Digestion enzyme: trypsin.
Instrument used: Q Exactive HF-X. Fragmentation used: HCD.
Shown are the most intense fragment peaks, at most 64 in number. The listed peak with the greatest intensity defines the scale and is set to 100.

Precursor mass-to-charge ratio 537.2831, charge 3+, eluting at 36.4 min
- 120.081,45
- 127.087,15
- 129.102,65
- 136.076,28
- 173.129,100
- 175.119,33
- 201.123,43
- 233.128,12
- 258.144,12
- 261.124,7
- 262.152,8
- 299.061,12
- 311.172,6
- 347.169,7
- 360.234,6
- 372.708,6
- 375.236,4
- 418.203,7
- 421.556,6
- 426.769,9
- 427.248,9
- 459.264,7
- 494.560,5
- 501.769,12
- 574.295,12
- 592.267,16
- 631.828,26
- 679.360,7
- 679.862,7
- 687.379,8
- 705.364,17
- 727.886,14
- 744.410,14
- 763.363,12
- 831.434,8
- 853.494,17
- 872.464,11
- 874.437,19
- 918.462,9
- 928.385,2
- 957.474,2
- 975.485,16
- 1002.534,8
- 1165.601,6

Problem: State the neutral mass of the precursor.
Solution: Subtract 1.00728 from the m/z and multiply the result by 3: 1608.827 Da.

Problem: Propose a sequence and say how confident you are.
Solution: TVFPYKQENQISR
Match probability: 99%

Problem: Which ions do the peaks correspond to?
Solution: 120.081: F immonium; 136.076: Y immonium; 173.129: a2; 175.119: y1; 201.123: b2; 233.128: int(PY-CO); 261.124: int(PY); 262.152: y2; 375.236: y3; 421.556: y10^3+; 501.769: y8^2+; 574.295: y9-H2O^2+; 631.828: y10^2+; 705.364: y11^2+; 874.437: y7; 1002.534: y8; 1165.601: y9